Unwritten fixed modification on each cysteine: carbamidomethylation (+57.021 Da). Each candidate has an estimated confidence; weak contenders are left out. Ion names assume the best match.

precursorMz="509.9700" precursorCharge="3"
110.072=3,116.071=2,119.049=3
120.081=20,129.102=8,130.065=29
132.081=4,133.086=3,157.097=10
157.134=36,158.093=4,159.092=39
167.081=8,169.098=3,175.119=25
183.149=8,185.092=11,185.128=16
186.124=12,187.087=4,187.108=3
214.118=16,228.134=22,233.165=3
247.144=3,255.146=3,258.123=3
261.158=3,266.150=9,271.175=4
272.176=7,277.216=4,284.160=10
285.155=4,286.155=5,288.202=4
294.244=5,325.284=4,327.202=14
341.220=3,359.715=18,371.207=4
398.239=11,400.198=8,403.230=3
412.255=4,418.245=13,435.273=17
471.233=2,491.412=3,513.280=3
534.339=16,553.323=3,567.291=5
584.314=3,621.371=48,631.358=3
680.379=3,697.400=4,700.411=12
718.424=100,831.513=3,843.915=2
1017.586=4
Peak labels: 175.119 y1+ +R, 288.202 y2+ +L, 435.273 y3+ +F, 534.339 y4+ +V, 621.371 y5+ +S, 718.424 y6+ +P, 359.715 y6++, 831.513 y7+ +I, 1017.586 y8+ +W, 185.128 b2+ +AL, 412.255 b4+ +IN, 697.400 b6+ +VW, 158.093 y1-NH3+, 271.175 y2-NH3+, 418.245 y3-NH3+, 700.411 y6-H2O+, 680.379 b6-NH3+, 157.134 a2+, 157.097 internal PS-CO, 167.081 internal PS-H2O, 169.098 internal SV-H2O, 185.092 internal PS, 186.124 internal NV-CO, 187.108 internal SV, 214.118 internal NV, 228.134 internal IN, 233.165 internal FL-CO, 247.144 internal VF, 261.158 internal FL, 266.150 internal PSV-H2O, 284.160 internal PSV, 286.155 internal VW, 327.202 internal INV, 341.220 internal LIN, 400.198 internal NVW, 513.280 internal INVW, 120.081 imm F, 159.092 imm W
Possible peptides:
  ALINVWIPSVFLR, 0.90
Modified residues: none
Matched intensity: 80%
Cleavages seen: 10 of 12
Source protein: Sorting nexin-29 (SNX29, Q8TEQ0)
Neutral mass: 1526.888 Da
Order not fixed by the main ion series: A1-L2, I3-N4

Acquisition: Taxonomy: Homo sapiens. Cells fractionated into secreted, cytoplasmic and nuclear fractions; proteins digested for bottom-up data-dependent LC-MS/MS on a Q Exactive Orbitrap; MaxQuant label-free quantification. Sample details: material: primary fibroblasts; treatment: untreated control; extract: cytoplasmic fraction; method: LC-MS/MS data-dependent, Q Exactive, label-free. Digestion protease: trypsin. Tandem mass spectra were obtained by HCD.